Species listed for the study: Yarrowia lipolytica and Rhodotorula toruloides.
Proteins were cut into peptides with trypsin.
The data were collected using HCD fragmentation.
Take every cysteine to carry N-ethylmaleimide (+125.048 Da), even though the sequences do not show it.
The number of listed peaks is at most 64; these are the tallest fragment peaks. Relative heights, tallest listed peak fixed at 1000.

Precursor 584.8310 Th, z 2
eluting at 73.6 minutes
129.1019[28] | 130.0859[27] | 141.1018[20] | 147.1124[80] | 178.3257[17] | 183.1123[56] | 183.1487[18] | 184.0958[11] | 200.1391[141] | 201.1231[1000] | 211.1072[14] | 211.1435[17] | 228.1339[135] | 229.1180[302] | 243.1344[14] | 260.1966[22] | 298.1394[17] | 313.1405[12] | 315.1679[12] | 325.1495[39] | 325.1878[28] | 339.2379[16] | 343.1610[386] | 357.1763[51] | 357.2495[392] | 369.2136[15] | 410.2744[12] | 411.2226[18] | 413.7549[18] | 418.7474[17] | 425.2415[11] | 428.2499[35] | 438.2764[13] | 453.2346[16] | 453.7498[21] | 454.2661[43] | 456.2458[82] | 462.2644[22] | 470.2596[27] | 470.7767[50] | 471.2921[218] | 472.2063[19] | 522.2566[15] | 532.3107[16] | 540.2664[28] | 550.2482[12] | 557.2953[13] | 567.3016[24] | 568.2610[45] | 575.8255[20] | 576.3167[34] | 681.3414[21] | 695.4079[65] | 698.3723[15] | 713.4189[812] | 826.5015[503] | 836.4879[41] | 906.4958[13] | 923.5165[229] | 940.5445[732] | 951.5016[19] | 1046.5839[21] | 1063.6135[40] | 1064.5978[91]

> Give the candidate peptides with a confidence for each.
DLNLEINPLK [99%]

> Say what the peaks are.
129.1019 [y1-H2O+] | 130.0859 [y1-NH3+] | 147.1124 [y1+] | 183.1487 [int. PL-CO] | 200.1391 [int. LN-CO] | 201.1231 [a2+] | 211.1072 [b2-H2O+] | 211.1435 [int. PL] | 228.1339 [int. LN] | 229.1180 [b2+] | 243.1344 [int. LE] | 260.1966 [y2+] | 315.1679 [a3+] | 325.1495 [b3-H2O+] | 325.1878 [int. INP] | 339.2379 [y3-H2O+] | 343.1610 [b3+] | 357.1763 [int. NLE] | 357.2495 [y3+] | 413.7549 [y7++] | 428.2499 [a4+] | 454.2661 [y4-NH3+] | 456.2458 [b4+] | 462.2644 [y8-NH3++] | 470.2596 [int. LNLE] | 470.7767 [y8++] | 471.2921 [y4+] | 568.2610 [b5-NH3+] | 575.8255 [prec-H2O++] | 576.3167 [prec-NH3++] | 681.3414 [b6-NH3+] | 695.4079 [y6-H2O+] | 698.3723 [b6+] | 713.4189 [y6+] | 826.5015 [y7+] | 923.5165 [y8-NH3+] | 940.5445 [y8+]